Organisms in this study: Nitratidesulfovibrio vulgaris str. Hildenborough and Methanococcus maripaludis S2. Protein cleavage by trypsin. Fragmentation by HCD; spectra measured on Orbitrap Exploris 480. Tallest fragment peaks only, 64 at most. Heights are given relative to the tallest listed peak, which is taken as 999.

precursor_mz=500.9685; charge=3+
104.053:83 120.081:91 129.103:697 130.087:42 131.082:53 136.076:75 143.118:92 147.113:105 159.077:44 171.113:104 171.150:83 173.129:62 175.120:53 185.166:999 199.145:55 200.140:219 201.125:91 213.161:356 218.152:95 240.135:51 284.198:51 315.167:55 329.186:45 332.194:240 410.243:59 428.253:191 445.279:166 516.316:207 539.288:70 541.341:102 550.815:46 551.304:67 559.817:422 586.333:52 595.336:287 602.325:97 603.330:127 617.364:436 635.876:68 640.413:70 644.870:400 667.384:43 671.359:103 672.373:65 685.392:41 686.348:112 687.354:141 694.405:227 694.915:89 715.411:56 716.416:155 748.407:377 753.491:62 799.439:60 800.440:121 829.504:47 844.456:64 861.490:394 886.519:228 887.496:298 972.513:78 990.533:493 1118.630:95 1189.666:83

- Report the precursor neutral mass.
  1499.884 Da, obtained as 3 × (m/z − 1.00728).

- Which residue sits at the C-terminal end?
  Lysine (K)

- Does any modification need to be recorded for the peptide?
  No reportable modification.

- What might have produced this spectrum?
  IVVAKELMTAINAK
ID confidence: 99%

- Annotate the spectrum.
  147.113 [y1] | 218.152 [y2] | 332.194 [y3] | 445.279 [y4] | 516.316 [y5] | 617.364 [y6] | 748.407 [y7] | 861.490 [y8] | 990.533 [y9] | 1118.630 [y10] | 559.817 [y10++] | 1189.666 [y11] | 595.336 [y11++] | 644.870 [y12++] | 694.405 [y13++] | 213.161 [b2] | 753.491 [b7] | 129.103 [y1-H2O] | 130.087 [y1-NH3] | 200.140 [y2-H2O] | 201.125 [y2-NH3] | 315.167 [y3-NH3] | 428.253 [y4-NH3] | 844.456 [y8-NH3] | 972.513 [y9-H2O] | 550.815 [y10-H2O++] | 551.304 [y10-NH3++] | 586.333 [y11-H2O++] | 185.166 [a2] | 143.118 [int(VA-CO)] | 171.113 [int(VA)] | 171.150 [int(VV-CO)] | 199.145 [int(VV)] | 329.186 [int(AKE)] | 104.053 [imm M]

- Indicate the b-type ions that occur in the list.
  b2 and b7.

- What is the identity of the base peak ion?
  The peak at m/z 185.166 is the ion a2, which here means the first 2 residues (IV), charge 1+, minus CO.